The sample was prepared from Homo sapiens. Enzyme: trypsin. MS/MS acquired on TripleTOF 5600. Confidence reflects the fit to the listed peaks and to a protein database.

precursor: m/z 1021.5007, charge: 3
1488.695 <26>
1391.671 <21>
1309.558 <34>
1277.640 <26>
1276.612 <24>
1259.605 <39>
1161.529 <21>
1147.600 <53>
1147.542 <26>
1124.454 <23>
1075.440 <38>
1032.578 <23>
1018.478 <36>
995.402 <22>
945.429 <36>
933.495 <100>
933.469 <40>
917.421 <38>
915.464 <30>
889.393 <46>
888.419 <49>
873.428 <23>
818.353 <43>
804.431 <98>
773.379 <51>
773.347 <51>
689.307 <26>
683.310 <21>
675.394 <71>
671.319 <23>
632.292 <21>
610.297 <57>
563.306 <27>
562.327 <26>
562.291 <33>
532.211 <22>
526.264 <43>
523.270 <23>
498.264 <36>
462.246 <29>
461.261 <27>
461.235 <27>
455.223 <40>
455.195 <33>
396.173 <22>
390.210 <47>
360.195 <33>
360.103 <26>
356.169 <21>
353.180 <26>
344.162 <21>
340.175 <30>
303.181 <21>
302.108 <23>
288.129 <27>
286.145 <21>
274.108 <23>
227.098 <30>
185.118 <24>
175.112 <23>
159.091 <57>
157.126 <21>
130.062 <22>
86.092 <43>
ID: AIPELDAYEAEGLALDDEDVEELTASQR
Chance of being right: 90%
Modified residues: none | Chemical formula: C130H204N32O53 | Theoretical neutral mass: 3061.4251 Da | Precursor error: +18.0 ppm | Bond coverage: 8 of 27 | Source protein: DNA replication licensing factor MCM2 (MCM2, P49736) | Residues whose order the peaks leave open: A1-Y8, E9-D17, D19-V20, E22-L23, T24-A25, Q27-R28
Fragment ions: y2 at 303.181 | y3 at 390.210 | y5 at 562.291 | y7 at 804.431 | b8 at 873.428 | y8-H2O at 915.464 | y8 at 933.469 | y10 at 1147.542 | y11 at 1276.612